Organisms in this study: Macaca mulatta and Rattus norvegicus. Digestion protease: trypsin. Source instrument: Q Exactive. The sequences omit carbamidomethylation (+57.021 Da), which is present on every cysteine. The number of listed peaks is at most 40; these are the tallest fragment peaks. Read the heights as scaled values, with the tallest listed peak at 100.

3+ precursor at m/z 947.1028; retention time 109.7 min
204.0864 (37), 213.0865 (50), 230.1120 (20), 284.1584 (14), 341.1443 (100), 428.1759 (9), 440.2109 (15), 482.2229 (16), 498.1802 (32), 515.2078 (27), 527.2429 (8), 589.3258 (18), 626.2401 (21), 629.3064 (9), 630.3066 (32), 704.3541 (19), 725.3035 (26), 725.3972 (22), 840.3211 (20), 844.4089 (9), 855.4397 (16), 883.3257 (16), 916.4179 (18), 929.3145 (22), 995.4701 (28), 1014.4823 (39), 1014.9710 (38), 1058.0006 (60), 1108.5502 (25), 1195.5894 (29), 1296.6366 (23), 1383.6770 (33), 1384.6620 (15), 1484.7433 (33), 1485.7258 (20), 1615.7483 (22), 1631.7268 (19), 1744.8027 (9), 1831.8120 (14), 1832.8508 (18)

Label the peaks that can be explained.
[(213.0865, "int(PD)"), (284.1584, "int(VSP)"), (341.1443, "int(PDQ)"), (428.1759, "int(SPDQ)"), (440.2109, "int(PDQV)"), (498.1802, "b5"), (527.2429, "int(PDQVS)"), (589.3258, "y5"), (626.2401, "b6"), (704.3541, "y6"), (725.3035, "b7"), (916.4179, "y16^2"), (995.4701, "y8"), (1014.4823, "y18^2"), (1058.0006, "y19^2"), (1108.5502, "y9"), (1195.5894, "y10"), (1296.6366, "y11"), (1383.6770, "y12"), (1484.7433, "y13"), (1615.7483, "y14"), (1744.8027, "y15"), (1831.8120, "y16")]

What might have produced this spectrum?
  (-17.03)-QSSPDQVSPVSEMTSTSLYQDKQEGK: 99%